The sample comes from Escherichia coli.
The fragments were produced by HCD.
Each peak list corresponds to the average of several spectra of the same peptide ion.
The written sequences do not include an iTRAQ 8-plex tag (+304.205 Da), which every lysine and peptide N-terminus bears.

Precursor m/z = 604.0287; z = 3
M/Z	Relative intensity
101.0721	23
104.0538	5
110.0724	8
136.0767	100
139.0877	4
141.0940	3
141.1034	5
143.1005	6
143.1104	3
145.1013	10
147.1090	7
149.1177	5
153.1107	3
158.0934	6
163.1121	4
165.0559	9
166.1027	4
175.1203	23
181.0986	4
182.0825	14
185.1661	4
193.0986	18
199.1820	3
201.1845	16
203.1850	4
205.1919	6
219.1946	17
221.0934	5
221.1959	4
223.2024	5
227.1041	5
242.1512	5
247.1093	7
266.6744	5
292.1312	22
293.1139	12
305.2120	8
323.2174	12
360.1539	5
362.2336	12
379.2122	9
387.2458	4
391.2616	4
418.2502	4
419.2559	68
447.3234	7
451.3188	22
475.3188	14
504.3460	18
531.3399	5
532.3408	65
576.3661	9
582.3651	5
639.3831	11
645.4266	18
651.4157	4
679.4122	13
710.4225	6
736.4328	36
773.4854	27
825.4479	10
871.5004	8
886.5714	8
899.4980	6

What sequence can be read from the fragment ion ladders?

Since the precursor at m/z 604.0287 has charge 3+, its neutral mass is 1809.064 Da.

y series (read from the C-terminus; start 19.018, water plus a proton):
y1 451.3188: +432.3010 = K(+304.21)
y2 582.3651: +131.0463 = M
y3 639.3831: +57.0180 = G
y4 710.4225: +71.0394 = A
y5 825.4479: +115.0254 = D
Taking the last y ion from MH+ leaves 984.62 = a gap, not read here

The b ladder begins at 1.007 (a proton) and is read from the N-terminus:
b1 419.2559: +418.2486 = N with the terminal +304.21
b2 532.3408: +113.0849 = L/I
b3 645.4266: +113.0858 = L/I
b4 773.4854: +128.0588 = Q
b5 886.5714: +113.0860 = L/I

Across the two ladders, b 886.5714 to the complement of y 825.4479: 99.06 = V

Assigned peptide NIIQLVDAGMK, theoretical mass 1809.064 Da. These steps cannot tell L from I.

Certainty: 99%
Peak identities:
y1 451.3188
y2 582.3651
y3 639.3831
y4 710.4225
y5 825.4479
b1 419.2559
b2 532.3408
b3 645.4266
b4 773.4854
b5 886.5714
a1 391.2616
a2 504.3460
imm Q 101.0721
imm M 104.0538
cleaved tag 305.2120